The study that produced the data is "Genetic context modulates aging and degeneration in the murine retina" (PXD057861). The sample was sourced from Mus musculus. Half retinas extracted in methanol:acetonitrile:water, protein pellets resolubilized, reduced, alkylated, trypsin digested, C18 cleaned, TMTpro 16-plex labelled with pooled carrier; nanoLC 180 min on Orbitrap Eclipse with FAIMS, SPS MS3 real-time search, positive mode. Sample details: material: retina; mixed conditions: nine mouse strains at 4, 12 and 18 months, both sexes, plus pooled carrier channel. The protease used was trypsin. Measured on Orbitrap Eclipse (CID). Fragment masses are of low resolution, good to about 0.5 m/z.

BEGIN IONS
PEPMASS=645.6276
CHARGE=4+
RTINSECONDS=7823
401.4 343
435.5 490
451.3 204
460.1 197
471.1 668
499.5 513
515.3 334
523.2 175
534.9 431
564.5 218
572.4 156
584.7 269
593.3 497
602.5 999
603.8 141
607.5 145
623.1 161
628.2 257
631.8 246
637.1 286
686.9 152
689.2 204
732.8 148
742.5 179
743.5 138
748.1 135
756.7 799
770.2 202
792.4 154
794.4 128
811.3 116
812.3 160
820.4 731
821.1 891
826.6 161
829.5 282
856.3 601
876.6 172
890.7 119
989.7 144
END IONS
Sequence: [TMTpro]-IAIPGLAGAGNSVLLVSNLNPER (confidence 0.90)
Modifications: a TMTpro tag on the N-terminus
Formula: C108[13C]7H196N30[15N]2O34
Calculated monoisotopic mass: 2578.4767 Da
Matched intensity: 40%
Precursor neutral mass: 2578.481 Da
Annotated peaks:
- 401.4: y3
- 515.3: y4
- 742.5: y6
- 829.5: y7
- 756.7: y14^2
- 792.4: y15^2
- 820.4: y16^2
- 856.3: y17^2
- 989.7: y20^2
- 602.5: b3
- 770.2: b14^2
- 826.6: b15^2